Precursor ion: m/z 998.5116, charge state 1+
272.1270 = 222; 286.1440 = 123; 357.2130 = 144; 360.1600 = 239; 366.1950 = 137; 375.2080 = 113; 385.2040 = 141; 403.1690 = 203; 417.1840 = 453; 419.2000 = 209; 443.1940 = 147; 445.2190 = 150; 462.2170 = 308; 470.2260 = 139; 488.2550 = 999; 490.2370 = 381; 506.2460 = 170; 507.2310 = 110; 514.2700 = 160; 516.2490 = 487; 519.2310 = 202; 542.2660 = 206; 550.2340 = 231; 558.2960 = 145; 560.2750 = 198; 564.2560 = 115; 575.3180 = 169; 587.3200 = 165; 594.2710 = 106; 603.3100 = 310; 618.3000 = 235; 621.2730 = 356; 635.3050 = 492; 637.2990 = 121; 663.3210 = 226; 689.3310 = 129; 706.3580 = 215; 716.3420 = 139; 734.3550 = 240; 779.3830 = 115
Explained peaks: b3 = 360.1600; b4 = 417.1840; a5 = 488.2550; b5 = 516.2490; b6 = 663.3210; a7 = 706.3580; b7-H2O = 716.3420; b7 = 734.3550
Proposed peptide: MLDGVFAFV (confidence 99%)
Modified residues: none
Formula: C48H71N9O12S
Precursor mass error: +10.0 ppm
Bonds covered: 5 of 8
From protein: Asparagine synthetase [glutamine-hydrolyzing] (ASNS, P08243)
Taxon: Homo sapiens
Order not fixed by the main ion series: M1-D3, F8-V9

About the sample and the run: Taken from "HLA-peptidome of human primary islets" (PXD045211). The analysed material came from Homo sapiens. Keep in mind that nobody digested this sample with a protease before measuring it. Note that the instrument was timsTOF SCP.